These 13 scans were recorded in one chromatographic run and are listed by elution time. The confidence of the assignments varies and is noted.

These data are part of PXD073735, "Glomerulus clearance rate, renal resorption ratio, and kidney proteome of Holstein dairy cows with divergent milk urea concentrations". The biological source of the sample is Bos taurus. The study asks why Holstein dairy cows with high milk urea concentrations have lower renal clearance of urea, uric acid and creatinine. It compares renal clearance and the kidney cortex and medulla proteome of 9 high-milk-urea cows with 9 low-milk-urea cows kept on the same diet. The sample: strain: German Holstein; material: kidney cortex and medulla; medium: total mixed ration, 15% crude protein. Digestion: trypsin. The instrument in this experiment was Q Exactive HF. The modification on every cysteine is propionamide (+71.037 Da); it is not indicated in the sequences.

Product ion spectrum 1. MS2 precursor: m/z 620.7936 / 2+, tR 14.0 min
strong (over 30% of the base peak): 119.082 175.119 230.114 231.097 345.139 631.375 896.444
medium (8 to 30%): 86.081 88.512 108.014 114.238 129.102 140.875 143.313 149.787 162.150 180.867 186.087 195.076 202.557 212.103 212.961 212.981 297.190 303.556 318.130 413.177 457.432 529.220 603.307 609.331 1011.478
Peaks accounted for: y2 (231.097) | y3 (318.130) | y5 (529.220) | y9 (896.444) | y10 (1011.478) | b2 (230.114) | b3 (345.139) | b2-H2O (212.103) | internal PAK (297.190)
Best hit: TQDPAKAPNSPD
Chance of being right: 0.80

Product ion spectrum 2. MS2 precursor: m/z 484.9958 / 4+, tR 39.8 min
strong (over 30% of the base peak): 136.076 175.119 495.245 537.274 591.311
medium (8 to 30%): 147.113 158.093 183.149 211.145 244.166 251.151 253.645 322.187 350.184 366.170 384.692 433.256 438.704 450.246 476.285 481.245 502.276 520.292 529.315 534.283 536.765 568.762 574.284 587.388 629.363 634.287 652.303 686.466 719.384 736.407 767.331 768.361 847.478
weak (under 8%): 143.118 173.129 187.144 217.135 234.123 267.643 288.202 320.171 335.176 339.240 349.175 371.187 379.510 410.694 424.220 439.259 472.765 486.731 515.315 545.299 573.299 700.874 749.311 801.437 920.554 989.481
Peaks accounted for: y1 (175.119) | y2 (288.202) | y4 (476.285) | y5 (591.311) | y7 (801.437) | b7++ (438.704) | b8 (989.481) | b8++ (495.245) | b9++ (568.762) | b9+++ (379.510) | y1-NH3 (158.093) | y5-H2O (573.299) | y5-NH3 (574.284) | b8-NH3++ (486.731) | immonium Y (136.076)
Best hit: FKHENYGLM(ox)PLN(deam)STLR
Chance of being right: 0.90
Mods: oxidation on M9 and deamidation on N12
Elemental formula: C86H133N23O26S
Share of listed intensity explained: 38%
Cleavages seen: 7 of 15
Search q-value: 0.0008
Order not shown by the fragments: F1-G7, P10-L11, S13-T14

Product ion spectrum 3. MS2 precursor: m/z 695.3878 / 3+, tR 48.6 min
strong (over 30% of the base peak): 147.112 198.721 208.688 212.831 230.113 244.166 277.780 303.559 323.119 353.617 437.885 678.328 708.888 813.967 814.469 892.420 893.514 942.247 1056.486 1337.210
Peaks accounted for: y1 (147.112) | y2 (244.166) | y8 (893.514) | y13++ (708.888) | y15++ (813.967) | b2 (230.113) | y15++ iso1 (814.469)
Best hit: TQGGIPLPNPSKPVEPLNPK with an M+1 precursor
Chance of being right: 0.90
Mods: none
Elemental formula: C94H155N25O28
Share of listed intensity explained: 45%
Cleavages seen: 6 of 19
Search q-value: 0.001
Order not shown by the fragments: T1-Q2, G3-I5, P6-L7, P8-K12, P13-N18

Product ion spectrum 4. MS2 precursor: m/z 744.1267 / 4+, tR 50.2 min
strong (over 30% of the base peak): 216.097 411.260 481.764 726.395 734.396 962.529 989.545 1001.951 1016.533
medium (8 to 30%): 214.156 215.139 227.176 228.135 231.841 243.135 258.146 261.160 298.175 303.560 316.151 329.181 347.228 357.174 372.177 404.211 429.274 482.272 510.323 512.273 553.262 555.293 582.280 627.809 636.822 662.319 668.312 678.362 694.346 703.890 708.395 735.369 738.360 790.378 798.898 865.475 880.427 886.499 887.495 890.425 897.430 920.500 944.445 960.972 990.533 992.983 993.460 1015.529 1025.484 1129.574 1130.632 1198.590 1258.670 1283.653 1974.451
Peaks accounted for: y7 (865.475) | y8 (962.529) | y8++ (481.764) | y9++ (555.293) | y11 (1283.653) | y16++ (944.445) | b2 (216.097) | b3 (329.181) | b10 (1198.590) | internal IEE (372.177)
Best hit: SQIEELKQQNYQQASSFPPHEELLK with an M+2 precursor
Chance of being right: 0.90
Mods: none
Elemental formula: C131H203N35O44
Share of listed intensity explained: 24%
Cleavages seen: 8 of 24
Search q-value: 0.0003
Order not shown by the fragments: S1-Q2, E4-Q9, Y11-A14, P19-K25

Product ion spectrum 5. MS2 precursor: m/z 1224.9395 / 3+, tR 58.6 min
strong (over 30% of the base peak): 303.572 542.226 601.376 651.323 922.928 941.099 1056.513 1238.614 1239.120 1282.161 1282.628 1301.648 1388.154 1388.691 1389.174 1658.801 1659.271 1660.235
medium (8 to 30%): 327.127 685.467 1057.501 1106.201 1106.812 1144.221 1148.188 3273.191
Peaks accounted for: y5 (601.376) | y12 (1301.648) | y12++ (651.323) | y19++ (922.928) | y22++ (1056.513) | y26++ (1238.614) | y27++ (1282.161) | y29++ (1388.154) | y34++ (1658.801) | internal PND (327.127) | y26++ iso1 (1239.120)
Best hit: IQIPNDSQPDSPGPLGPISGVGGGEPGSQSEDNALKR with an M+2 precursor
Chance of being right: 0.50
Next best: IQIPN(deam)DSQPDSPGPLGPISGVGGGEPGSQSEDNALKR with an M+1 precursor 0.10
The 1 Da shift has two readings: isotope or deamidation.

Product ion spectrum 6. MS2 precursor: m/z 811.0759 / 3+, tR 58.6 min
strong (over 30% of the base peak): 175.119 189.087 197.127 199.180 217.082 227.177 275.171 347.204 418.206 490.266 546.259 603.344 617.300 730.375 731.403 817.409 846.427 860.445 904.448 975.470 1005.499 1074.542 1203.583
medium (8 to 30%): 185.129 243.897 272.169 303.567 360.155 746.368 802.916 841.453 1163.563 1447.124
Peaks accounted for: y1 (175.119) | y3 (418.206) | y4 (546.259) | y5 (617.300) | y6 (730.375) | y7 (817.409) | y8 (904.448) | y9 (1005.499) | y11 (1163.563) | b2 (227.177) | a2 (199.180)
Best hit: ILANLEQGLAEDGTTSSIAQENR with an M+1 precursor
Chance of being right: 0.90
Mods: none
Elemental formula: C100H168N30O40
Share of listed intensity explained: 39%
Cleavages seen: 10 of 22
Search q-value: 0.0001
Order not shown by the fragments: A3-D12, G13-T14, E21-N22

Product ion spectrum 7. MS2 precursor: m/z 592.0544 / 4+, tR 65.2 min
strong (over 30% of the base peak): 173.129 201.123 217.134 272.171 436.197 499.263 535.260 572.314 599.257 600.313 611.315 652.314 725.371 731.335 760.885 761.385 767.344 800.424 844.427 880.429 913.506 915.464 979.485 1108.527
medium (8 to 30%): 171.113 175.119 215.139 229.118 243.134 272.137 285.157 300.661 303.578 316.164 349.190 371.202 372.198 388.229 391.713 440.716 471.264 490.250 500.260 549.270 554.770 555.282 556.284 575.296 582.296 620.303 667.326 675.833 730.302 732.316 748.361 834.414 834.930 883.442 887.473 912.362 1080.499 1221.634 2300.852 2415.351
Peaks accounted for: y1 (175.119) | y2 (272.171) | y5 (652.314) | y6 (767.344) | y7 (880.429) | y7++ (440.716) | y8 (979.485) | y8++ (490.250) | y9 (1108.527) | y9++ (554.770) | y10 (1221.634) | y10++ (611.315) | y11++ (675.833) | y12++ (725.371) | y13++ (760.885) | y14++ (834.414) | b2 (272.137) | b3 (371.202) | b4 (499.263) | b5 (600.313) | b5++ (300.661) | b6++ (349.190) | b7 (844.427) | b8 (915.464) | y11-NH3++ (667.326) | b5-H2O (582.296) | a4 (471.264) | a5 (572.314) | a8 (887.473) | internal AV (171.113) | internal VE-CO (201.123) | internal EL-CO (215.139) | internal VE (229.118) | internal EL (243.134) | internal PFA (316.164) | y13++ iso1 (761.385)
Best hit: RDVQTPFAVELEVLDNHEPR with an M+1 precursor
Chance of being right: 0.99
Mods: none
Elemental formula: C103H162N30O34
Share of listed intensity explained: 61%
Cleavages seen: 16 of 19
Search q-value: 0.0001
Order not shown by the fragments: R1-D2, N16-E18

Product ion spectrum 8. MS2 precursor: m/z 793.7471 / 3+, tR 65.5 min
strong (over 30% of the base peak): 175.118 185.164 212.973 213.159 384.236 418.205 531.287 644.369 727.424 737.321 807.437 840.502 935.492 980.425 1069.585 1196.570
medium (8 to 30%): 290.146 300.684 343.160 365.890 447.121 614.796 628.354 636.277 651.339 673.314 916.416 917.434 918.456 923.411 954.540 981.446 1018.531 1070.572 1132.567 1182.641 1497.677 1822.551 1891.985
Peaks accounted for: y1 (175.118) | y2 (290.146) | y3 (418.205) | y4 (531.287) | y5 (644.369) | y6 (807.437) | y7 (935.492) | y9 (1196.570) | b3 (384.236) | b5 (628.354) | b6 (727.424) | b7 (840.502) | b8 (954.540) | b9 (1069.585) | b10 (1182.641) | y7-NH3 (918.456) | y8-CH4SO (1018.531) | y9-CH4SO (1132.567) | internal VI-CO (185.164) | internal VI (213.159) | internal IND (343.160)
Best hit: LRNPFVINDLNM(ox)QYLIQDR with an M+1 precursor
Chance of being right: 0.99
Mods: oxidation on M12
Elemental formula: C105H168N30O31S
Share of listed intensity explained: 68%
Cleavages seen: 14 of 18
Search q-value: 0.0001
Order not shown by the fragments: L1-N3, P4-F5, N11-M12

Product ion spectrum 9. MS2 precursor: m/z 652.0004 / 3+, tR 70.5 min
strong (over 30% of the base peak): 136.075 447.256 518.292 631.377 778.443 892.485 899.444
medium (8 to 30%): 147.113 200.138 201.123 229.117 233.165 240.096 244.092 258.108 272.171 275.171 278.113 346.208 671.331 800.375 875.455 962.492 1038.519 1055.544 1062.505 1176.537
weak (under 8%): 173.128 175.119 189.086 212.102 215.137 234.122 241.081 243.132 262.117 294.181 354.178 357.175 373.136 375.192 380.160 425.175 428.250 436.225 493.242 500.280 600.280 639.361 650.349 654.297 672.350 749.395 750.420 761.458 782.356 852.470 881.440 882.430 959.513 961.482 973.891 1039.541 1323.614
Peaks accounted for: y1 (147.113) | y3 (275.171) | y4 (346.208) | y5 (447.256) | y6 (518.292) | y7 (631.377) | y8 (778.443) | y9 (892.485) | y10 (1055.544) | b2 (200.138) | b4 (428.250) | b6 (671.331) | b7 (800.375) | b8 (899.444) | b9 (1062.505) | b10 (1176.537) | b11 (1323.614) | y2-NH3 (201.123) | y6-H2O (500.280) | y9-NH3 (875.455) | y10-NH3 (1038.519) | b6-NH3 (654.297) | b7-H2O (782.356) | b8-H2O (881.440) | internal DI (229.117) | internal NF-CO (234.122) | internal NQ(deam) (244.092) | internal NF (262.117) | internal YN (278.113) | internal INQ(deam) (357.175) | internal NQ(deam)E (373.136) | immonium Y (136.075)
Best hit: AKDINQ(deam)EVYNFLATAGAK
Chance of being right: 0.50
Next best: AKDIN(deam)QEVYNFLATAGAK 0.50
The site of the modification is ambiguous.

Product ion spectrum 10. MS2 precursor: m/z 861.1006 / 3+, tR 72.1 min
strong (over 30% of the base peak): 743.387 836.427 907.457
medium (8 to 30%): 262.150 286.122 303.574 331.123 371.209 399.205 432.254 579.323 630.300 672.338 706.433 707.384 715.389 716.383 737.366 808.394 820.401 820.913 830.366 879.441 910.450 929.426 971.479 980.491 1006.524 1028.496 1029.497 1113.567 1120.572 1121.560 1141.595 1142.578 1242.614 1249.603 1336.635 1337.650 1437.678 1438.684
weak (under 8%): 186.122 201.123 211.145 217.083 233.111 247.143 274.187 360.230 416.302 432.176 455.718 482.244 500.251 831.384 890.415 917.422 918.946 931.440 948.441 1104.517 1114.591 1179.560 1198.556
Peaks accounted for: y2 (262.150) | y4 (432.254) | y5 (579.323) | y6 (707.384) | y7 (836.427) | y8 (907.457) | y9 (1006.524) | y10 (1120.572) | y11 (1249.603) | y12 (1336.635) | y13 (1437.678) | b5 (630.300) | b6 (743.387) | b8 (971.479) | b9 (1028.496) | b10 (1141.595) | b11 (1242.614) | y8-NH3 (890.415) | a6 (715.389) | internal IS (201.123) | internal SE (217.083) | internal PMG (286.122) | internal SEN (331.123) | internal IPMG (399.205) | internal PMGIT (500.251) | b9 iso1 (1029.497) | y12 iso1 (1337.650) | y13 iso1 (1438.684)
Best hit: ARDCLIPMGITSENVAEQFGISR with an M+3 precursor
Chance of being right: 0.99
Mods: only the fixed ones
Elemental formula: C109H180N32O36S2
Share of listed intensity explained: 65%
Cleavages seen: 15 of 22
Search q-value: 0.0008
Order not shown by the fragments: A1-L5, P7-M8, G20-I21, S22-R23

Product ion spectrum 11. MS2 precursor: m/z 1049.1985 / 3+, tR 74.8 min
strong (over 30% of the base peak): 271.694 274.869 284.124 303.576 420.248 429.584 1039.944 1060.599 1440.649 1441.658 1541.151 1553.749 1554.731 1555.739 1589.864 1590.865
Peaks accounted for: y4 (420.248) | y10 (1060.599) | y15 (1589.864) | b13 (1440.649) | b14 (1553.749) | internal PAD (284.124) | b13 iso1 (1441.658) | y15 iso1 (1590.865)
Best hit: SSIYGRPGACYVDIPADFVSLQVNVSSVK with an M+3 precursor
Chance of being right: 0.60

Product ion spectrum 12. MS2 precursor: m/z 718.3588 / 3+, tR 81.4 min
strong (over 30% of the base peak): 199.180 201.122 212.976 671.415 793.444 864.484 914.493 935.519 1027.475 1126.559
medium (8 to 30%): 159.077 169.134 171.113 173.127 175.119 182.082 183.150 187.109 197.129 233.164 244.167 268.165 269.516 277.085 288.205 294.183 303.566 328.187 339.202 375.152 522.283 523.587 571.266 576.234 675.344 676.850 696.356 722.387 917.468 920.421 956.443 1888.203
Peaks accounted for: y2 (294.183) | y4 (522.283) | y7 (793.444) | y8 (864.484) | y9 (935.519) | b2 (159.077) | b4 (375.152) | b6 (571.266) | internal PVA (268.165) | internal PVAA (339.202)
Best hit: ASTDPVAADLEM(ox)AAGLTDIFK with an M+1 precursor
Chance of being right: 0.90
Mods: oxidation on M12
Elemental formula: C93H150N22O34S
Share of listed intensity explained: 30%
Cleavages seen: 8 of 20
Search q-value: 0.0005
Order not shown by the fragments: A1-S2, T3-D4, P5-V6, A7-M12, G15-T17, D18-I19, F20-K21

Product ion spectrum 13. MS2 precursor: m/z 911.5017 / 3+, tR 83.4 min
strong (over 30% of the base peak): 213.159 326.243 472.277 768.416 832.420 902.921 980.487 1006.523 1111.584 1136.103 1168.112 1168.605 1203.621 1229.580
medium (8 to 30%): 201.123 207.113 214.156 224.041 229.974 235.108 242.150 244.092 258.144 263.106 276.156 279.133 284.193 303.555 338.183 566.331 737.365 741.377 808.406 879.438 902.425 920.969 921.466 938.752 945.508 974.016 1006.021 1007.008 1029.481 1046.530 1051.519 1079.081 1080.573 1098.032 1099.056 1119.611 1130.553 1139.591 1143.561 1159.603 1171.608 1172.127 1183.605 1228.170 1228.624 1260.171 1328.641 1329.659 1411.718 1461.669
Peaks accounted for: y6 (832.420) | y7 (945.508) | y8 (1046.530) | y9 (1183.605) | y11 (1411.718) | y15++ (920.969) | y17++ (1006.021) | y20++ (1139.591) | y21++ (1168.112) | y22++ (1203.621) | y23++ (1260.171) | b2 (213.159) | b3 (326.243) | y6-CH4SO (768.416) | y9-CH4SO (1119.611) | y17-CH4SO++ (974.016) | y21-CH4SO++ (1136.103) | y21-NH3++ (1159.603) | y23-CH4SO++ (1228.170) | internal LAG (242.150) | y15++ iso1 (921.466) | y17++ iso1 (1006.523) | y21++ iso1 (1168.605)
Best hit: LVLAGGPLGIMQAVLDHTIPYLHM(ox)R with an M+1 precursor
Chance of being right: 0.90
Mods: oxidation on M24
Elemental formula: C124H203N33O32S2
Share of listed intensity explained: 47%
Cleavages seen: 11 of 24
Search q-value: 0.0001
Order not shown by the fragments: L1-V2, G6-L8, G9-I10, M11-V14, L15-D16, P20-R25